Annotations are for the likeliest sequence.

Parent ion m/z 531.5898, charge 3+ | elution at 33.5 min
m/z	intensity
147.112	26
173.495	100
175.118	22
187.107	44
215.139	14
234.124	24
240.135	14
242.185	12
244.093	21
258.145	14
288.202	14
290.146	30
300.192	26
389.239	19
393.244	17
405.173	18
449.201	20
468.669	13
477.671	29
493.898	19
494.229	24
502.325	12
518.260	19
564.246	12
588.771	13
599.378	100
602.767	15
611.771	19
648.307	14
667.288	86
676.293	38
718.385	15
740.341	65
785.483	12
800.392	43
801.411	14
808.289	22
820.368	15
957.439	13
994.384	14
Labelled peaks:
- y1, 147.112
- y3, 389.239
- y4, 502.325
- y5, 599.378
- y5^2+, 300.192
- y6, 785.483
- y6^2+, 393.244
- y9^2+, 611.771
- y10^2+, 676.293
- y11^2+, 740.341
- y11^3+, 493.898
- b2, 242.185
- b6, 808.289
- b7, 994.384
- b9^2+, 602.767
- y2-H2O, 258.145
- y10-H2O^2+, 667.288
- y11^3+ 13C, 494.229
Candidates, best first: {"LKEC[Carboxymethyl]C[Carboxymethyl]DK[Carboxymethyl]PLLEK": 0.75}

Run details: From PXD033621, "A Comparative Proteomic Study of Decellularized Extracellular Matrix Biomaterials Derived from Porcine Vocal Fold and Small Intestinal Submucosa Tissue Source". Organism(s): Sus scrofa. Experimental condition: material: vocal fold; treatment: native (not decellularized). Digestion: trypsin. The data come from Orbitrap Fusion.